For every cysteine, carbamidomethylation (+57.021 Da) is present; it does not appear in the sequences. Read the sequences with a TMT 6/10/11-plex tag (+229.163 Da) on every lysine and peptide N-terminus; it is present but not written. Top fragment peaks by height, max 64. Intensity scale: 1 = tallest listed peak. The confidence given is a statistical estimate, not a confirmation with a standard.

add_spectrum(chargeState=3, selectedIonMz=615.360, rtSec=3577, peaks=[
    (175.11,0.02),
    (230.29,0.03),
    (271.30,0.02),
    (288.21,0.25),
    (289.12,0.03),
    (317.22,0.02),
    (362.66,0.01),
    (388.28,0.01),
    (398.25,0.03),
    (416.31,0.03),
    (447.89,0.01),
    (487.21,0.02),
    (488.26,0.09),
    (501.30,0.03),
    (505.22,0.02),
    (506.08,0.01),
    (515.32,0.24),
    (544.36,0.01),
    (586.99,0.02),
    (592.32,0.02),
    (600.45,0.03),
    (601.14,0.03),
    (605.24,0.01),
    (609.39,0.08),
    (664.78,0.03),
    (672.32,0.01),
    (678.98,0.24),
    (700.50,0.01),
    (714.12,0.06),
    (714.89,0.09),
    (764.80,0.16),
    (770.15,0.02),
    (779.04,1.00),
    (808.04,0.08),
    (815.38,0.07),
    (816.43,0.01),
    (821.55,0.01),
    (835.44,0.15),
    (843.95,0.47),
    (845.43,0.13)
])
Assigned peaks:
- y(2), 288.21
- b(1), 317.22
- b(2)-18, 398.25
- b(2), 416.31
- b(3), 487.21
- y(4), 488.26
- b(7)^2+, 515.32
- b(4), 544.36
- p-18^3+, 609.39
- b(10)^2+, 678.98
- y(12)^2+ or b(11)^2+, 714.89
- y(13)^2+, 764.80
- b(12)^2+, 779.04
- y(7), 815.38
- y(7) 13C, 816.43
- b(13)^2+, 835.44
Putative peptide: SVAGGAKPTEAEIR
Probability correct: 99%
Monoisotopic mass: 1843.0569 Da
Matched intensity: 69%
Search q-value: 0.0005
From protein: EF-hand domain-containing protein (PAPYR_7501, A0ABQ8UCX7)
Location: 16-29
Order not fixed by the main ion series: G5-K7, P8-E10, A11-E12

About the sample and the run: Derived from Paratrimastix pyriformis. Conditions of this sample: material: cells; tmt channels: differential centrifugation subcellular fractions (LOPIT). The protease used was trypsin. Instrument: Orbitrap Fusion, CID. Expect fragment mass errors of up to 0.5 m/z.